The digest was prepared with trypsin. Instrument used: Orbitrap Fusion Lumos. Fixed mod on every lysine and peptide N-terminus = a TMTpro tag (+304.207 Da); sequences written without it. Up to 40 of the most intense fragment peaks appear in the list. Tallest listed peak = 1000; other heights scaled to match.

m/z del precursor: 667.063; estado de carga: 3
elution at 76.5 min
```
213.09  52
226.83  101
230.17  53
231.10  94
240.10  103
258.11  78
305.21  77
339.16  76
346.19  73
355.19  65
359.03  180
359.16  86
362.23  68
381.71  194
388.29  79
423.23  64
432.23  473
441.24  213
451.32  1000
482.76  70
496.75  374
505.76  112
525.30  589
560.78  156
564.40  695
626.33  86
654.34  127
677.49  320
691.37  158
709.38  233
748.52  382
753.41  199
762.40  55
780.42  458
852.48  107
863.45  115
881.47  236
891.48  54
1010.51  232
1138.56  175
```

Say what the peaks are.
* 451.32 = y1+
* 564.40 = y2+
* 677.49 = y3+
* 748.52 = y4+
* 362.23 = b1+
* 525.30 = b2+
* 709.38 = b4+
* 780.42 = b5+
* 881.47 = b6+
* 1010.51 = b7+
* 1138.56 = b8+
* 691.37 = b4-H2O+
* 762.40 = b5-H2O+
* 863.45 = b6-H2O+
* 213.09 = int TE-H2O
* 231.10 = int TE
* 240.10 = int EQ-H2O
* 258.11 = int EQ
* 359.16 = int TEQ
* 305.21 = cleaved tag

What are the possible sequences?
{"GYPSATEQIALLK": "secure"}

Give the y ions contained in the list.
y1, y2, y3 and y4.

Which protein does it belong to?
histidine kinase (Bd3359, Q6MI20), residues 80 to 92.